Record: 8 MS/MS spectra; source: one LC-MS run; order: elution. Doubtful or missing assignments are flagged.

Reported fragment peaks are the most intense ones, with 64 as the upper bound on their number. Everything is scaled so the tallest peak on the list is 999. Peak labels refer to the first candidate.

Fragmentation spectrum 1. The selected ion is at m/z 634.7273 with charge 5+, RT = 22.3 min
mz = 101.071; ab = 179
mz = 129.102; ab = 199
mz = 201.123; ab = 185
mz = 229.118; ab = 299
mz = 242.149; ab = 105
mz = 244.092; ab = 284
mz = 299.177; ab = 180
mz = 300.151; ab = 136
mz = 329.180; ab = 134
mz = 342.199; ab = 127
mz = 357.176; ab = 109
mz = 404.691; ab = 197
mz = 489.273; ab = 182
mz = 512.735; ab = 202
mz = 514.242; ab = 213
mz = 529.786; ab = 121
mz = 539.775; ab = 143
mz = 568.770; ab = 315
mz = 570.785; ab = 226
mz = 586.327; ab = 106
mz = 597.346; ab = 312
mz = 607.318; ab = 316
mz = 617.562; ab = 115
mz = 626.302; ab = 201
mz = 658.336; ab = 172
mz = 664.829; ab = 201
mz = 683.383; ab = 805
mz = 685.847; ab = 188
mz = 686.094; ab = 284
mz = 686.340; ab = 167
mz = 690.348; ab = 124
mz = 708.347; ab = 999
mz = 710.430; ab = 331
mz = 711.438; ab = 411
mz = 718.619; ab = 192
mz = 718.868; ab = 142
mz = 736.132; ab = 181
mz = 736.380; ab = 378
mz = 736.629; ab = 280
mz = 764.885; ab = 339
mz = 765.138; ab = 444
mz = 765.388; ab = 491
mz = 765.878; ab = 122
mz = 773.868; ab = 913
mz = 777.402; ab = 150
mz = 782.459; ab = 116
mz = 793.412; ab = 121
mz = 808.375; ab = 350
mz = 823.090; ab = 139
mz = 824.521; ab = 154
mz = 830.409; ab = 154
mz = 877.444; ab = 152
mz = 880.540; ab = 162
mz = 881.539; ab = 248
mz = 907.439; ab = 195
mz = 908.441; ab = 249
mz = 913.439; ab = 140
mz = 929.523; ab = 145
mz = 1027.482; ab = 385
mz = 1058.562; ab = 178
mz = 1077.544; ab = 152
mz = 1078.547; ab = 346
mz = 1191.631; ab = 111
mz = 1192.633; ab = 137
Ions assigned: {"y6": 808.375, "b16+++": 607.318, "y9++": 568.770, "b2": 229.118, "y6++": 404.691, "a2": 201.123, "imm Q": 101.071, "b3": 300.151}
Best match: LDALQYHSQPRPGKVETLPCKPC[+71.0371]FSQR - outside chance

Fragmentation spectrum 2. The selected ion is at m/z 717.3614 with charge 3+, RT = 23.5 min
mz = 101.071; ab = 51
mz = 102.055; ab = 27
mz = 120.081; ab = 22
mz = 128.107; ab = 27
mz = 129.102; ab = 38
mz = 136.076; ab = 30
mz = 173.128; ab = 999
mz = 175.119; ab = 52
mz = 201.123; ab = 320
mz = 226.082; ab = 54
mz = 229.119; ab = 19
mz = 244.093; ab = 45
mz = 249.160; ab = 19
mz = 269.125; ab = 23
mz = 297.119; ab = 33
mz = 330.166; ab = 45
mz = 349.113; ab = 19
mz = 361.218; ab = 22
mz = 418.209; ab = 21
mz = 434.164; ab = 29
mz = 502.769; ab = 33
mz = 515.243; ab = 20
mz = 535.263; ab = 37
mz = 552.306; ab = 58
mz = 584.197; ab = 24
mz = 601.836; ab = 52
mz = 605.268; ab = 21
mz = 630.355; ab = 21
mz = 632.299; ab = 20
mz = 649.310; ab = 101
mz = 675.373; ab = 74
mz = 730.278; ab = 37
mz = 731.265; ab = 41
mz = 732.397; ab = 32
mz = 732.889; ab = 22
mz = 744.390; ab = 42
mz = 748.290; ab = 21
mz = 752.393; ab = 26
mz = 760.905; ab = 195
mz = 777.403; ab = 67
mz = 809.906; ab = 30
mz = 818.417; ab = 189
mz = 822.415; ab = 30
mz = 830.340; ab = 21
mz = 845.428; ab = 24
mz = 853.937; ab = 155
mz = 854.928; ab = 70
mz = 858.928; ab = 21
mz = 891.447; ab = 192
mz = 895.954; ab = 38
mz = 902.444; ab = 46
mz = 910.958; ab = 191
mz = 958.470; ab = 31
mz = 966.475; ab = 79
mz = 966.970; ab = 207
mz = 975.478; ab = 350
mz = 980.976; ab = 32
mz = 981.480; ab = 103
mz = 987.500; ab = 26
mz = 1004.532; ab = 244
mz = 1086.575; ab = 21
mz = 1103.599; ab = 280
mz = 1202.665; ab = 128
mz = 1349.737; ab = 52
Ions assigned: {"a2": 173.128, "y17++": 975.478, "b2": 201.123, "y9": 1103.599, "y8": 1004.532, "y17-NH3++": 966.970, "y13++": 760.905, "y7": 891.447, "y16++": 910.958, "y14++": 818.417, "y15++": 853.937, "y10": 1202.665, "y5": 649.310, "y17-H2O++": 966.475, "y11++": 675.373, "y6": 777.403, "y9++": 552.306, "internal EN-H2O": 226.082, "y10++": 601.836, "y1": 175.119, "y11": 1349.737, "y16-NH3++": 902.444, "internal EN": 244.093, "b3": 330.166, "y4": 535.263, "y8++": 502.769, "y12++": 732.397, "y14-NH3++": 809.906, "internal DGNF": 434.164, "imm E": 102.055, "y8-NH3": 987.500, "y13-NH3++": 752.393, "y15-NH3++": 845.428, "imm F": 120.081, "y3": 361.218, "y9-NH3": 1086.575, "internal GNFV": 418.209, "b5": 515.243, "internal VE": 229.119}
Best match: TVENADGNFVVLNKNC[+71.0371]SVR - probable

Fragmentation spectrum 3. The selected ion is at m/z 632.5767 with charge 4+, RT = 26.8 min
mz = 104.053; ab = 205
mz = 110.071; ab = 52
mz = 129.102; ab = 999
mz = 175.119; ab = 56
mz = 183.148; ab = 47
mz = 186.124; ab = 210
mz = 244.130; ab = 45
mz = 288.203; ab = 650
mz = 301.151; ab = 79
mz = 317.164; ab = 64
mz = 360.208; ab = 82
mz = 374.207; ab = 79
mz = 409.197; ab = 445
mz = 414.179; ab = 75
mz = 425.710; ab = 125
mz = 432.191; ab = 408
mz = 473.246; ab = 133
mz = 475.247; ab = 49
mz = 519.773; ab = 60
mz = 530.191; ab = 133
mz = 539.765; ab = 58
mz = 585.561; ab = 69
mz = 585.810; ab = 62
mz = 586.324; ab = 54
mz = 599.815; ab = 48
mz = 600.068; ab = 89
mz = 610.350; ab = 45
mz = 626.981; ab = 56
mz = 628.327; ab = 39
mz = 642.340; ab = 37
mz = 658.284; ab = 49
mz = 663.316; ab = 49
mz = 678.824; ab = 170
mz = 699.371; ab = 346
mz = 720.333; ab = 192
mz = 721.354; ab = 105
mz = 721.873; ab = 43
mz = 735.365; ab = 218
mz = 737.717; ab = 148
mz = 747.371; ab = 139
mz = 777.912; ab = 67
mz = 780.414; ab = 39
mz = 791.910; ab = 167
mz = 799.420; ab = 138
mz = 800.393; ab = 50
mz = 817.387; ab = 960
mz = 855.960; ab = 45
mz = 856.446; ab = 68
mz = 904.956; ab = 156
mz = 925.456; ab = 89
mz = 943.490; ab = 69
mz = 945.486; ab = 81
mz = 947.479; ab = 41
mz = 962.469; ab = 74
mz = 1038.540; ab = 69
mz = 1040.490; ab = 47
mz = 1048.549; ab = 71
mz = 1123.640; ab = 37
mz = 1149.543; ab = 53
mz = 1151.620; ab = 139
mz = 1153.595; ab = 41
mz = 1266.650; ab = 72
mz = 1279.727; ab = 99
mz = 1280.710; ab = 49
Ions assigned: {"y7": 817.387, "y2": 288.203, "y7++": 409.197, "b4": 432.191, "y18+++": 699.371, "b13++": 735.365, "internal GK": 186.124, "imm M": 104.053, "y6": 720.333, "b12++": 678.824, "b14++": 791.910, "y19+++": 737.717, "b20+++": 747.371, "y21+++": 799.420, "y8++": 473.246, "internal PGMED": 530.191, "y21++++ iso1": 600.068, "y8": 945.486, "internal GKD": 301.151, "b4-H2O": 414.179, "y18++": 1048.549, "y20++++": 585.561, "y16++": 943.490, "b3": 317.164, "y20++++ iso1": 585.810, "y1": 175.119, "y10++": 586.324, "y5": 663.316, "y21++++": 599.815, "b15++": 855.960, "internal KD": 244.130, "y20+++": 780.414, "precursor-NH3++++": 628.327, "internal PITC[+71.0371]R": 642.340}
Best match: MGKDPITC[+71.0371]RPADLIKPGMEDLR - favoured

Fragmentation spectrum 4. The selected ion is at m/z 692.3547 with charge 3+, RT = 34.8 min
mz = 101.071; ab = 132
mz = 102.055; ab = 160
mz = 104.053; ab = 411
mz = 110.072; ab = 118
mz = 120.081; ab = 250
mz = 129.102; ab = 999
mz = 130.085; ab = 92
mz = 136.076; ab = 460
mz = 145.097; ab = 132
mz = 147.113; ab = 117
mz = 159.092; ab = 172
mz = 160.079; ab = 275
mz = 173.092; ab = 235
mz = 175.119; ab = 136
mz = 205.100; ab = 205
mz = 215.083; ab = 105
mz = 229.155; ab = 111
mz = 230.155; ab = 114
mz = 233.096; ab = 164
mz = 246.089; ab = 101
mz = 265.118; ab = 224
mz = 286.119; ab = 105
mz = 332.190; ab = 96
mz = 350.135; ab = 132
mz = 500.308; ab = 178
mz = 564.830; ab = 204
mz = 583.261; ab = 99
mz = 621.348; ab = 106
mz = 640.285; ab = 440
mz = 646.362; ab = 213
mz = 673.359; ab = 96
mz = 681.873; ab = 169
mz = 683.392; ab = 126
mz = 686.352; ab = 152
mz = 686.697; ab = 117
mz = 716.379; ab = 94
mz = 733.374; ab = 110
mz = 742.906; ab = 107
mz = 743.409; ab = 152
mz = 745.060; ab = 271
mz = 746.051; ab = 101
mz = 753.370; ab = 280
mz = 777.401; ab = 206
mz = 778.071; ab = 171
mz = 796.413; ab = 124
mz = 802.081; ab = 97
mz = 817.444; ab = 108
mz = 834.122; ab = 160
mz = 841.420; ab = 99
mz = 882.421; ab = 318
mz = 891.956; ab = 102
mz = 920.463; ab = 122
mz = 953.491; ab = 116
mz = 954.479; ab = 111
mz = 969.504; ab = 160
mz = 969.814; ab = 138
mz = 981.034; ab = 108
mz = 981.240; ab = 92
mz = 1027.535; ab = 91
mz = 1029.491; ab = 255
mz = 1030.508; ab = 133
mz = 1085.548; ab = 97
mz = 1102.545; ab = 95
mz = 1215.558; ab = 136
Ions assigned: {"imm Y": 136.076, "y5": 640.285, "y7": 882.421, "y6": 753.370, "y8": 1029.491, "imm F": 120.081, "a2": 265.118, "y12++": 777.401, "imm W": 159.092, "a1": 102.055, "precursor-H2O+++": 686.352, "y1": 175.119, "y9": 1215.558, "y14++": 891.956, "y4": 583.261}
Best match: EYTKPLKWFEIGSC[+71.0371]FR - favoured

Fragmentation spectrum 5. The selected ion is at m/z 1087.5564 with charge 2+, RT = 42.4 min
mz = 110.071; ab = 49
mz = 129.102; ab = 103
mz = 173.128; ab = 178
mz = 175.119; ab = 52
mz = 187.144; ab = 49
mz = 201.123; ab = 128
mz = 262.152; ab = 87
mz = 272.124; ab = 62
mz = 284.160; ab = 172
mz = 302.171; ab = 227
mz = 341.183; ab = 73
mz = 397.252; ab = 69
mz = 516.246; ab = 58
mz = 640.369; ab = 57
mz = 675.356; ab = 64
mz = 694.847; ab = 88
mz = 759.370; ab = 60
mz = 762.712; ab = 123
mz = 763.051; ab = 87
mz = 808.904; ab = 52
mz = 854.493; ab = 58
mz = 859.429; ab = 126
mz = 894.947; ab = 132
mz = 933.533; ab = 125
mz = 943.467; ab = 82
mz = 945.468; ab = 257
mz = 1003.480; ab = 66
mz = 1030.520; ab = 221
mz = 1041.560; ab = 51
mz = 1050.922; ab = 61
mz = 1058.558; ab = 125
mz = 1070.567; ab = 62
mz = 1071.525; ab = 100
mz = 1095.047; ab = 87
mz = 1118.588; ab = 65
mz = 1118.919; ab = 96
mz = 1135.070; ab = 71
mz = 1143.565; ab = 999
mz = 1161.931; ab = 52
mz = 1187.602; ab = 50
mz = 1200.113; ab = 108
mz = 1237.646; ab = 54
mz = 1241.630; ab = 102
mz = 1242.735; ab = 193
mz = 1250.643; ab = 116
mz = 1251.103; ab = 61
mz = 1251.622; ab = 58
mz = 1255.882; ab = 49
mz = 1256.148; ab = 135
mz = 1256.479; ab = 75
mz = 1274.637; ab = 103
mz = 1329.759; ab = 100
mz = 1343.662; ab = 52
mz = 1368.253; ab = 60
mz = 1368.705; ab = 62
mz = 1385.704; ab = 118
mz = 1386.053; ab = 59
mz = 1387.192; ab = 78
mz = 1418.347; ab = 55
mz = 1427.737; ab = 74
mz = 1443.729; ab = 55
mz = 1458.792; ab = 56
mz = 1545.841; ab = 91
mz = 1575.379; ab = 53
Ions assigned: {"b11": 1241.630, "b9": 1071.525, "b8": 943.467, "b13": 1427.737}
Best match: MRDVAQEIQGLSVSQATDIL - uncertain

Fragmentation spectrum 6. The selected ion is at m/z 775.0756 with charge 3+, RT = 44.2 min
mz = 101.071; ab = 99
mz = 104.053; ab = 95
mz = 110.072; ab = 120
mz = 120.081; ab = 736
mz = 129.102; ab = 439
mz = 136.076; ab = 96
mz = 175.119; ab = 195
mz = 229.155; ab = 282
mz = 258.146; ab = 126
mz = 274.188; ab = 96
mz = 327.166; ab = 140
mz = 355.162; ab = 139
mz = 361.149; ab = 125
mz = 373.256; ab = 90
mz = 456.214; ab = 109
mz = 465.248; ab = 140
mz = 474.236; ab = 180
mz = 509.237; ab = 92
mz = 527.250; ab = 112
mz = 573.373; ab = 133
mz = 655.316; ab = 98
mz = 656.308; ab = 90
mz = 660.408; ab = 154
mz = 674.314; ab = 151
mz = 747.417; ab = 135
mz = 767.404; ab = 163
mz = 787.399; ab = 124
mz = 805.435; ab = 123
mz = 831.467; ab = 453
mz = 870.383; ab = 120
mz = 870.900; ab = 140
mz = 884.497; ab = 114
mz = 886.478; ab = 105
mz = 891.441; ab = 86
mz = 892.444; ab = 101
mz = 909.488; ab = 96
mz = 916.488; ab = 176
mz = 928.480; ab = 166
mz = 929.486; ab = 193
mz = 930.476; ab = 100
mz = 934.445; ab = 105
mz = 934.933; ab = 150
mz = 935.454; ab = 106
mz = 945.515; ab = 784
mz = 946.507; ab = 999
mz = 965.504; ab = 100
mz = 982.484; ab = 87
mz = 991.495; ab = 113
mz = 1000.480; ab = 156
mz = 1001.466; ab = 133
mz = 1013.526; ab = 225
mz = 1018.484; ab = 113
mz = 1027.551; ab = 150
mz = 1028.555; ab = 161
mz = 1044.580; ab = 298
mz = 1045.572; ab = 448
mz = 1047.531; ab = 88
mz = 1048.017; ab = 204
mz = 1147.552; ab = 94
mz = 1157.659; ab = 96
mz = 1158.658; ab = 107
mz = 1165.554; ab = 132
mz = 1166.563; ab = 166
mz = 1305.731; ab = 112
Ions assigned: {"y9": 945.515, "imm F": 120.081, "y8": 831.467, "y10": 1044.580, "y1": 175.119, "y9-NH3 iso1": 929.486, "b5-H2O": 474.236, "b12 iso1": 1166.563, "y9-NH3": 928.480, "y10-NH3 iso1": 1028.555, "b11-H2O": 1000.480, "y6": 660.408, "y10-NH3": 1027.551, "b4-H2O": 327.166, "internal PEGA": 355.162, "y5": 573.373, "b12": 1165.554, "b3": 258.146, "b11": 1018.484, "internal PEGATA": 527.250, "y11 iso1": 1158.658, "y11": 1157.659, "y2": 274.188, "b12-H2O": 1147.552, "y3": 373.256}
Best match: SGISFPEGATAFLVNGNSSLVVR selected as M+1 - uncertain / SGISFPEGATAFLVN[+0.9840]GNSSLVVR - outside chance
Either deamidation, or the instrument picked a heavier isotope.

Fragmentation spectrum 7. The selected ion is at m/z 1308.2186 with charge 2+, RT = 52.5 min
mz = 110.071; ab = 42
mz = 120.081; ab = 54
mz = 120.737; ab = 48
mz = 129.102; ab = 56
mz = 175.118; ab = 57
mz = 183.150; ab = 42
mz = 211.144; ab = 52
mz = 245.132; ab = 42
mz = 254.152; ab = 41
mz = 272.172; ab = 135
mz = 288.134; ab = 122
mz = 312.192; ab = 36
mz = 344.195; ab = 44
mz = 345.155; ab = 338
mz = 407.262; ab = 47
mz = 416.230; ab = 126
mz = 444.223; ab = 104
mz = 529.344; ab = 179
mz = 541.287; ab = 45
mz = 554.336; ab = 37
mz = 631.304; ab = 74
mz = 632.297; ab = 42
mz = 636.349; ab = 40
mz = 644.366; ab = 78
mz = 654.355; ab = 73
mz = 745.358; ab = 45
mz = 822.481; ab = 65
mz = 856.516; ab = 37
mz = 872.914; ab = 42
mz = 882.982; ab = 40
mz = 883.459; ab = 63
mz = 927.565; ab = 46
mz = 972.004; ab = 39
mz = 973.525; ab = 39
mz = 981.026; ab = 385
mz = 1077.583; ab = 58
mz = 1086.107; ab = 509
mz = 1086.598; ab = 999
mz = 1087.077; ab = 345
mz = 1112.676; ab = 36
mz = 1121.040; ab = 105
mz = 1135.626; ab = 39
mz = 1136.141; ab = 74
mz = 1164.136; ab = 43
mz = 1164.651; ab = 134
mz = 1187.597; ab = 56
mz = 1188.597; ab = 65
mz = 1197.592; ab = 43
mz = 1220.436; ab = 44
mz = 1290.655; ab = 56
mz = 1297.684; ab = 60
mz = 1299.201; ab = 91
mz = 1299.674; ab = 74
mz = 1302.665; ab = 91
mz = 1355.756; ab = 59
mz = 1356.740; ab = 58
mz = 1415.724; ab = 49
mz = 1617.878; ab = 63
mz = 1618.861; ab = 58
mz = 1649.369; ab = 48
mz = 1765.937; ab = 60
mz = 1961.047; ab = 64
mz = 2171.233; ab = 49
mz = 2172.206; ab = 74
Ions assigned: {"y20++": 1086.107, "y18++": 981.026, "b3": 345.155, "y5": 529.344, "a4": 416.230, "b2": 288.134, "b4": 444.223, "precursor-NH3++": 1299.201, "y6": 644.366, "b6": 654.355, "y18": 1961.047, "y15": 1617.878, "y13": 1355.756, "y20-NH3++": 1077.583, "y1": 175.118, "imm F": 120.081, "internal PL": 211.144, "internal VPLP": 407.262, "y9": 927.565, "b5": 541.287, "internal PVF": 344.195, "y22++": 1164.136, "internal PL-CO": 183.150, "b6-H2O": 636.349, "y16++": 882.982, "y21++": 1135.626, "y18-H2O++": 972.004, "y8": 856.516, "internal PLPVF": 554.336, "y11": 1112.676}
Best match: TWGVPLPVFFDENGKAVLDAALVR selected as M+1 - probable

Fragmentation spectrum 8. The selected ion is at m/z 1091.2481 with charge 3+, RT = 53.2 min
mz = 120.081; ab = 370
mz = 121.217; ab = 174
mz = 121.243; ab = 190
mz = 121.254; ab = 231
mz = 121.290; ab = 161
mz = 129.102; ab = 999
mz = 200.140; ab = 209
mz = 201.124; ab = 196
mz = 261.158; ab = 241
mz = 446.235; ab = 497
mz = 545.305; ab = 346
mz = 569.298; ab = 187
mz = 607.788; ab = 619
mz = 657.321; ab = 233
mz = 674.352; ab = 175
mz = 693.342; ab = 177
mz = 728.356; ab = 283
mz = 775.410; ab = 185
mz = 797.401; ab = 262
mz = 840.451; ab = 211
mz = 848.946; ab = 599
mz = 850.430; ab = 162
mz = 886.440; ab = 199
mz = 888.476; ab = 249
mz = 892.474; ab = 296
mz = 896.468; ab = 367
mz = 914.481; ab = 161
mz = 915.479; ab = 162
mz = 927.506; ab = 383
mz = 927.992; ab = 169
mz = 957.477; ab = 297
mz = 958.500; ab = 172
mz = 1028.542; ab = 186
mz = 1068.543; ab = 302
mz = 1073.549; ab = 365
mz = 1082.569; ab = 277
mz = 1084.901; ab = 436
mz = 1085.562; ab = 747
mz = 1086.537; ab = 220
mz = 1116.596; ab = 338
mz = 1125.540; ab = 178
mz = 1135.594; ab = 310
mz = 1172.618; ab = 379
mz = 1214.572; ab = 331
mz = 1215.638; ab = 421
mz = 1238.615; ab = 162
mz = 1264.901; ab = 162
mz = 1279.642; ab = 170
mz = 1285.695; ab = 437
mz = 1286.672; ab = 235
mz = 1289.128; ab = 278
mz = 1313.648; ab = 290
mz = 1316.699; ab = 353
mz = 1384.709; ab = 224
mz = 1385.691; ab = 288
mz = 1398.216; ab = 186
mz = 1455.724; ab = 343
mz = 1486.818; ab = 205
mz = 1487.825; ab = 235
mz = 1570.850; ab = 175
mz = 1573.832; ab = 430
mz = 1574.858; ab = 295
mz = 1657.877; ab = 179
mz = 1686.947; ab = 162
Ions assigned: {"y1-H2O": 129.102, "b11++": 607.788, "b16++": 848.946, "y5": 446.235, "precursor-NH3+++": 1084.901, "y16": 1573.832, "y12": 1215.638, "y13": 1316.699, "y6": 545.305, "b14": 1455.724, "y11": 1116.596, "b11": 1214.572, "b9": 957.477, "b17++": 892.474, "b12": 1313.648, "b6": 728.356, "y9": 888.476, "y3": 261.158, "y15 iso1": 1487.825, "b12++": 657.321, "y15": 1486.818, "b8": 886.440, "y7": 674.352, "y17": 1686.947}
Best match: REAEELSAAQEVAAKISGLTVDLTLEVGQGGK selected as M+2 - secure

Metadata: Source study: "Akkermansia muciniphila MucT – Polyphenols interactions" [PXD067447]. The sample originates from Akkermansia muciniphila ATCC BAA-835. The peptides result from digestion with trypsin. The instrument was Orbitrap Exploris 480, and the fragmentation method was HCD.